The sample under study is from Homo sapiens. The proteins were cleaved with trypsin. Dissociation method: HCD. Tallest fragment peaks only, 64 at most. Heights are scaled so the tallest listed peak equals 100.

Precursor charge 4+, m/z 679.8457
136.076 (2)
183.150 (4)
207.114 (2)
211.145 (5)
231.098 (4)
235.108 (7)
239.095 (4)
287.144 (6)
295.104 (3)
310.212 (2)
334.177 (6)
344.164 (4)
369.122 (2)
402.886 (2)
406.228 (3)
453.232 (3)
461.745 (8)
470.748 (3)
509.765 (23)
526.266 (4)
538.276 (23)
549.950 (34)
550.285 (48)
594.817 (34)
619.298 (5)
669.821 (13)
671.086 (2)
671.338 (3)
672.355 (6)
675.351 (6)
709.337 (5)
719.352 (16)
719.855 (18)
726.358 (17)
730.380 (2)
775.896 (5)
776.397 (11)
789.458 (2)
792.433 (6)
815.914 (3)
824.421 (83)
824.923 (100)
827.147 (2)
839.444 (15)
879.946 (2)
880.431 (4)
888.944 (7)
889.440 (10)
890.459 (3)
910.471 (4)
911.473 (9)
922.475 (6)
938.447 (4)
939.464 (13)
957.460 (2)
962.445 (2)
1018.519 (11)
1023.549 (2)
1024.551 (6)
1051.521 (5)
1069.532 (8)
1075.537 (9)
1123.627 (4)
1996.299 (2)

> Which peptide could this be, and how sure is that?
1. QLHEFAITEPLVTFQGETENREK (prob. 0.99)

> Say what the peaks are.
internal PL-CO (183.150), internal PL (211.145), internal TE (231.098), internal PLV (310.212), b8-H2O²⁺ (461.745), b8²⁺ (470.748), b9-H2O²⁺ (526.266), y14³⁺ (549.950), y14³⁺ iso1 (550.285), y10²⁺ (619.298), y11²⁺ (669.821), y5 (675.351), b6-NH3 (709.337), y12²⁺ (719.352), y12²⁺ iso1 (719.855), b6 (726.358), y13²⁺ (775.896), y6 (776.397), y14-NH3²⁺ (815.914), y14²⁺ (824.421), y14²⁺ iso1 (824.923), b7 (839.444), y15-H2O²⁺ (879.946), y15-NH3²⁺ (880.431), y15²⁺ (888.944), y15²⁺ iso1 (889.440), b8-H2O (922.475), y16²⁺ (939.464), y8 (962.445), b9-H2O (1051.521), b9 (1069.532)

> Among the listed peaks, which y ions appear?
y5, y6, y8, y10, y11, y12, y13, y14, y15 and y16.

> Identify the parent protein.
Centrosomal protein of 55 kDa (CEP55, Q53EZ4), residues 399 to 421.